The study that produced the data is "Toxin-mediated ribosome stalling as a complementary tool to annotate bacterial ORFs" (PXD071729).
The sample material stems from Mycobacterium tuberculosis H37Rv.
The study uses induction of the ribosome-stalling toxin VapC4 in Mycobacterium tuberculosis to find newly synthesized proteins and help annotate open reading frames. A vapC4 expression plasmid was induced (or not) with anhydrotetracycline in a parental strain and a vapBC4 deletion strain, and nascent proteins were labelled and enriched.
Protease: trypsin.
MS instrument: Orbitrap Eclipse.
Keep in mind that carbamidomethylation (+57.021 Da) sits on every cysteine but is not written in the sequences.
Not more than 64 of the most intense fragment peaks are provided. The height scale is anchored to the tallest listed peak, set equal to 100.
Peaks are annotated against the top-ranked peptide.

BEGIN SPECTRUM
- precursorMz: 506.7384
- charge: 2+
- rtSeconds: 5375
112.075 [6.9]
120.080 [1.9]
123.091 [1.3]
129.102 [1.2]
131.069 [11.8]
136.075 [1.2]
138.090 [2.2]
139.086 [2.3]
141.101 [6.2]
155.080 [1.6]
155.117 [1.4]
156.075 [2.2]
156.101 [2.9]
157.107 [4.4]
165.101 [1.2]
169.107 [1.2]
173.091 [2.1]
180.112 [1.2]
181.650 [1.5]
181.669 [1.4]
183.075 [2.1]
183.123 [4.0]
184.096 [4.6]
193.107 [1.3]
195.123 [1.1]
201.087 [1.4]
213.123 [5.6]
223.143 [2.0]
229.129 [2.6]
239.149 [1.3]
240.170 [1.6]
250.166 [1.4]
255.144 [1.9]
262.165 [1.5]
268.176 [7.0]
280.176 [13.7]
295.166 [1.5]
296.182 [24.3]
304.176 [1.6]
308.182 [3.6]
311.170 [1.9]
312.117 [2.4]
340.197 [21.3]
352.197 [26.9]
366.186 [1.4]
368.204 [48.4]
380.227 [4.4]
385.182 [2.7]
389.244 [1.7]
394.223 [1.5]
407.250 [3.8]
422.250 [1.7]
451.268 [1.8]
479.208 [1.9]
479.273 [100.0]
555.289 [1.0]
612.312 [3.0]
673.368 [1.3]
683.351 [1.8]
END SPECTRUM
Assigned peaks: 156.08 -> y1+, 385.18 -> y3+, 555.29 -> y5+, 612.31 -> y6+, 683.35 -> y7+, 201.09 -> b2+, 183.08 -> b2-H2O+, 312.12 -> b3-H2O+, 173.09 -> a2+
Ranked matches:
1. EAEAGGITQH, strong, 85%
2. something unlisted, very weak, 15%
Theoretical neutral mass: 1011.4621 Da | Bonds covered: 6 of 9 | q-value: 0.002 | Source protein: Translation initiation factor IF-2 (infB, P9WKK1) | Residues: 425-434 | Organism: Mycobacterium tuberculosis | Measured neutral mass: 1011.462 Da | Residues whose order the peaks leave open: E1-A2, G6-I7, T8-Q9